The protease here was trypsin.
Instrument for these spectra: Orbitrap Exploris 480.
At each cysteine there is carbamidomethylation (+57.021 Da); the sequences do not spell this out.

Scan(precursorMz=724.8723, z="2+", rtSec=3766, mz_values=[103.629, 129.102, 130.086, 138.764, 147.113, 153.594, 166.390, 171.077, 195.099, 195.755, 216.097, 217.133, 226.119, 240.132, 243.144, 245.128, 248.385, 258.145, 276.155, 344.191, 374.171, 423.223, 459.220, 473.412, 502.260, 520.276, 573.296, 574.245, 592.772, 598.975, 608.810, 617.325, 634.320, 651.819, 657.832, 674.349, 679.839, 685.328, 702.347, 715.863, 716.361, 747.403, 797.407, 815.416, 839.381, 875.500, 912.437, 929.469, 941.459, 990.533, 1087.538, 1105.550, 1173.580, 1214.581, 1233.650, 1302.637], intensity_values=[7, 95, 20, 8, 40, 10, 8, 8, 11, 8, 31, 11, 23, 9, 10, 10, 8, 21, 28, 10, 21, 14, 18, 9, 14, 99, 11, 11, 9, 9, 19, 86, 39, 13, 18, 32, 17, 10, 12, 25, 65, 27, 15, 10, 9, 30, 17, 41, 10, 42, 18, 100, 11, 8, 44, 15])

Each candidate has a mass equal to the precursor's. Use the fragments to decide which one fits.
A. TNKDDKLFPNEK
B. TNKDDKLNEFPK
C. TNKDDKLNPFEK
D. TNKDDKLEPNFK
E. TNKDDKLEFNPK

C, i.e. TNKDDKLNPFEK.

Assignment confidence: secure, 99%
Peaks accounted for: 1105.550 (y9) | 520.276 (y4) | 129.102 (y1-H2O) | 617.325 (y10²⁺) | 716.361 (precursor-NH3²⁺) | 1233.650 (y10) | 990.533 (y8) | 929.469 (b8) | 147.113 (y1) | 634.320 (y5) | 674.349 (y11²⁺) | 216.097 (b2) | 875.500 (y7) | 276.155 (y2) | 747.403 (y6) | 715.863 (precursor-H2O²⁺) | 258.145 (y2-H2O) | 374.171 (internal PFE) | 130.086 (y1-NH3) | 608.810 (y10-NH3²⁺) | 1087.538 (y9-H2O) | 459.220 (b4) | 912.437 (b8-NH3) | 797.407 (b7-H2O) | 1302.637 (b11) | 423.223 (y3) | 502.260 (y4-H2O) | 651.819 (b11²⁺) | 702.347 (b6) | 217.133 (internal PF-CO) | 574.245 (b5) | 1173.580 (b10) | 245.128 (internal PF) | 815.416 (b7) | 243.144 (internal NK) | 344.191 (b3)